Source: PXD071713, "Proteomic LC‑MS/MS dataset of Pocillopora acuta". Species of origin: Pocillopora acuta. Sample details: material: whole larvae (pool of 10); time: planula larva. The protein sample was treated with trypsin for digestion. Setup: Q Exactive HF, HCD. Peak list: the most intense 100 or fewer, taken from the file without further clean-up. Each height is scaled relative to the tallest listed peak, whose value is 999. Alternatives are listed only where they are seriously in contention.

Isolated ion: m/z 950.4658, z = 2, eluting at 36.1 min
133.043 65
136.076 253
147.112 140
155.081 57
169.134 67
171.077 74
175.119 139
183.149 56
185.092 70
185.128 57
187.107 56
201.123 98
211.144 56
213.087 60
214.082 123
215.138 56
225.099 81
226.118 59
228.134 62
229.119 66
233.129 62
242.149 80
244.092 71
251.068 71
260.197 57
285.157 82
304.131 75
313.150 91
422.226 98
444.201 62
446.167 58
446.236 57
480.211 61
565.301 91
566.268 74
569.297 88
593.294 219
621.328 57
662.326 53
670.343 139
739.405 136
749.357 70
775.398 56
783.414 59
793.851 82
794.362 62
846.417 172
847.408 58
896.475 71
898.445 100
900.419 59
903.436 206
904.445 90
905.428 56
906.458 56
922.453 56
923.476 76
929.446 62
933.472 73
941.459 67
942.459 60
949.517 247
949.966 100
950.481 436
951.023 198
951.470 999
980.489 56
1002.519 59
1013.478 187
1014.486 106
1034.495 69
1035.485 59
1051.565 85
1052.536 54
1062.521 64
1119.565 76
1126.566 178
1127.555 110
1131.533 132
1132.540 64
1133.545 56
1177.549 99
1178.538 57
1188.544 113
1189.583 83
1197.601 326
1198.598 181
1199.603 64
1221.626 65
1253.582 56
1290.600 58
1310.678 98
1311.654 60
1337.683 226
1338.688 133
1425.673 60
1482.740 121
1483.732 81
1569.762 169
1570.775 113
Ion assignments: 147.11 y1 +K, 422.23 y4 +STS, 569.30 y5 +F, 670.34 y6 +T, 783.41 y7 +I, 898.45 y8 +D, 1013.48 y9 +D, 1126.57 y10 +I, 1197.60 y11 +A, 1310.68 y12 +I, 1482.74 y14 +GD, 1569.76 y15 +S, 214.08 b3-H2O, 313.15 b4-H2O, 941.46 prec-H2O^2, 1014.49 y9 M+1, 1198.60 y11 M+1, 1199.60 y11 M+2, 1483.73 y14 M+1, 1570.78 y15 M+1
First choice: GSSVSGDIAIDDITFSTSK
Reliability: very strong, 99%
Precursor neutral mass: 1898.917 Da; Order not fixed by the main ion series: G1-V4, G6-D7, S16-S18